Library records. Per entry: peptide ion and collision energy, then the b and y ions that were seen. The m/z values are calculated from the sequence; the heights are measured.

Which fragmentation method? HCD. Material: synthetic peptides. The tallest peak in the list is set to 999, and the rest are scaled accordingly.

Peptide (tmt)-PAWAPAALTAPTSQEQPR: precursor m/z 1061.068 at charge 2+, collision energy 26
655.377: 999 b4 / 584.339: 490 b3 / 1466.760: 350 y14 / 398.260: 280 b2 / 942.464: 160 y8 /
400.230: 150 y3 / 823.466: 110 b6 / 894.503: 110 b7 / 1537.797: 110 y15 / 272.172: 80 y2 /
1114.549: 80 y10 / 1007.588: 70 b8 / 1179.672: 70 b10 / 1013.501: 60 y9 / 1227.633: 50 y11

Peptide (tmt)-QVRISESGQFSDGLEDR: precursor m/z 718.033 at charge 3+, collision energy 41
175.119: 999 y1 / 589.294: 919 y5 / 290.146: 480 y2 / 120.081: 360 Imm-F / 607.838: 320 b9^2+ /
358.229: 240 b1 / 782.402: 230 b12^2+ / 791.353: 230 y7 / 810.913: 190 b13^2+ / 307.203: 180 b3^2+ /
457.297: 130 b2 / 938.421: 130 y8 / 471.782: 110 b6^2+ / 704.321: 110 y6 / 543.809: 100 b8^2+ /
419.188: 70 y3 / 681.372: 70 b10^2+ / 1214.669: 60 b9 / 515.298: 50 b7^2+ / 613.398: 50 b3 /
989.489: 50 b16^2+

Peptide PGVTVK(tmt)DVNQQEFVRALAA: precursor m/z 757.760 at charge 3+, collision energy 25
463.779: 999 b7^2+ / 1009.565: 764 y16^2+ / 513.313: 588 b8^2+ / 1004.552: 568 y9 / 747.451: 549 y7 /
909.507: 549 y14^2+ / 1246.654: 510 y11 / 762.915: 490 b12^2+ / 876.494: 470 y8 / 406.266: 392 b6^2+ /
634.364: 372 b10^2+ / 698.393: 353 b11^2+ / 254.150: 333 b3 / 1132.611: 314 y10 / 1059.099: 294 y17^2+ /
155.081: 235 b2 / 355.198: 235 b4 / 570.335: 235 b9^2+ / 959.041: 235 y15^2+ / 1345.722: 235 y12 /
501.314: 196 y5

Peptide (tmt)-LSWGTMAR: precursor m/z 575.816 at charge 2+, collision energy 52
175.119: 999 y1 / 430.286: 569 b2 / 343.254: 490 b1 / 673.387: 340 b4 / 246.156: 140 y2 /
616.366: 140 b3 / 535.266: 100 y5 / 377.197: 70 y3 / 774.435: 70 b5 / 808.377: 60 y7 /
478.244: 40 y4 / 721.345: 30 y6

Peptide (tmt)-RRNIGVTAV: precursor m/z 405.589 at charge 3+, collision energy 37
118.086: 999 y1 / 513.822: 704 b7^2+ / 413.764: 655 b5^2+ / 463.298: 377 b6^2+ / 189.123: 328 y2 /
328.711: 164 b3^2+ / 271.690: 65 b2^2+ / 385.253: 65 b4^2+ / 386.271: 65 b1 / 549.341: 65 b8^2+ /
826.521: 65 b5 / 925.589: 16 b6

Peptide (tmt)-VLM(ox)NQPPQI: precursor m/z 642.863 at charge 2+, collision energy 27
831.460: 999 b5 / 454.266: 959 y4 / 357.213: 110 y3 / 703.401: 80 b4 / 589.358: 60 b3 /
442.323: 40 b2 / 928.512: 30 b6 / 329.239: 20 b1 / 260.160: 10 y2 / 956.487: 10 y8 /
1153.624: 10 b8

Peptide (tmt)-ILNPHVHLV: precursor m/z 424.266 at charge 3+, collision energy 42
570.381: 999 b3 / 343.254: 589 b1 / 456.338: 380 b2 / 804.493: 100 b5 / 402.750: 90 b5^2+ /
368.229: 80 y3 / 667.434: 80 b4 / 231.170: 60 y2 / 118.086: 50 y1 / 903.561: 20 b6 /
452.284: 10 b6^2+ / 467.298: 10 y4